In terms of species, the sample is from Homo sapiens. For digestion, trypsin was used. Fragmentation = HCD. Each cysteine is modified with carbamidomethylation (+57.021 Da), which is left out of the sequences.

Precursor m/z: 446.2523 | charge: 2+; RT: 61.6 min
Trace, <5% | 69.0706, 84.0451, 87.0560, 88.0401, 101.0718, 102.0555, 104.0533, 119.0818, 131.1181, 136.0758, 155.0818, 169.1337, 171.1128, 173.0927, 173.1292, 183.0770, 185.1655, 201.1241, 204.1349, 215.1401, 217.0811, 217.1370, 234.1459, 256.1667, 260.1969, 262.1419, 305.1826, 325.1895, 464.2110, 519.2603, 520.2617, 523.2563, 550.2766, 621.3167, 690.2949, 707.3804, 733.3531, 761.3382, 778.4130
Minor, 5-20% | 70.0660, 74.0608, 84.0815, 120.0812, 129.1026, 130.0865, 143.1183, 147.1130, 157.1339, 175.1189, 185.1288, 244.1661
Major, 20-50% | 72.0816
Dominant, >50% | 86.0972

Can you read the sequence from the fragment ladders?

Charge 2+ and m/z 446.2523 put the neutral mass of the precursor at 890.490 Da.

Reading the y ions from the C-terminus, with water plus a proton (19.018) as the start:
y1 147.1130: +128.0952 = K
y2 234.1459: +87.0329 = S
y3 305.1826: +71.0367 = A
y5 523.2563: +218.0737 = tentatively A + M(+15.99), or M + S, order unknown
y7 707.3804: +184.1241 = tentatively A + L/I, order unknown
y8 778.4130: +71.0326 = A
From: last y ion; to: whole peptide (MH+); difference: 113.08 = L/I

From a start of one proton (1.007), the b ions read from the N-terminal end:
b2 185.1288: +184.1215 = tentatively A + L/I, order unknown
b3 256.1667: +71.0379 = A

Given the precursor mass, the b ion at 256.1667 and the y ion at 523.2563 break bonds that are 113.08 apart: L/I

Reading, N- to C-terminus: LAAL<gap 218.0737>ASK (unresolved stretches are given as masses). L stands for leucine or isoleucine, which have the same mass.

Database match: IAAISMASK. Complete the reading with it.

- SM: calculated 218.073, observed 218.0737
The peptide's calculated mass is 890.490 Da.

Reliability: 99%
Matched peaks: 84.0815 is imm(K-17), 86.0972 is imm(L/I), 104.0533 is imm(M), 129.1026 is y1-18, 130.0865 is y1-17, 147.1130 is y1, 157.1339 is a2, 173.1292 is internal IS-28, 185.1288 is b2, 201.1241 is internal IS, 234.1459 is y2, 256.1667 is b3, 305.1826 is y3, 523.2563 is y5, 707.3804 is y7, 778.4130 is y8